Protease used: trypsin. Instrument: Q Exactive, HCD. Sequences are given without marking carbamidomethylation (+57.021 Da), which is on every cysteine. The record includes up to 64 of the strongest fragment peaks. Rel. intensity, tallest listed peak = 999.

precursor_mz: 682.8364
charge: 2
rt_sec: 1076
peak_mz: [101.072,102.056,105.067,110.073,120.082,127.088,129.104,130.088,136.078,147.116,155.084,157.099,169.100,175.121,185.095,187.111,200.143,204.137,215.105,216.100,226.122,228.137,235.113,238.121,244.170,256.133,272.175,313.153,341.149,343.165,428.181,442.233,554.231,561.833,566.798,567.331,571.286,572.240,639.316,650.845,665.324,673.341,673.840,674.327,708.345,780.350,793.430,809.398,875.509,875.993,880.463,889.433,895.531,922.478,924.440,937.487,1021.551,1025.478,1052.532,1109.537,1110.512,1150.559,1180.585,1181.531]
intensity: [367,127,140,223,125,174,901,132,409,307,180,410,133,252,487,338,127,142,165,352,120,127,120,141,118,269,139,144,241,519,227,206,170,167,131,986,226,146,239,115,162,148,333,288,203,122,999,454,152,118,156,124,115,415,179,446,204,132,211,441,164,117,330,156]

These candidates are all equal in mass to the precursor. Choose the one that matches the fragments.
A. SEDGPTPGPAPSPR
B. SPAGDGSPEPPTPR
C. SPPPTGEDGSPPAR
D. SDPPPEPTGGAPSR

Answer: B
Matching the b and y ions to the spectrum gives 3 for A, 13 for B, 3 for C and 2 for D.

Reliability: firm, 99%
What each peak is: 793.430: y7, 567.331: y5, 185.095: b2, 937.487: y9, 1109.537: y11, 157.099: a2, 1180.585: y12, 674.327: prec-17(2+), 256.133: b3, 175.121: y1, 341.149: internal PAGD, 639.316: y13(2+), 428.181: b5, 554.231: b7-18, 880.463: y8, 572.240: b7, 313.153: b4, 238.121: b3-18, 272.175: y2, 228.137: a3, 102.056: imm(E), 226.122: internal PAG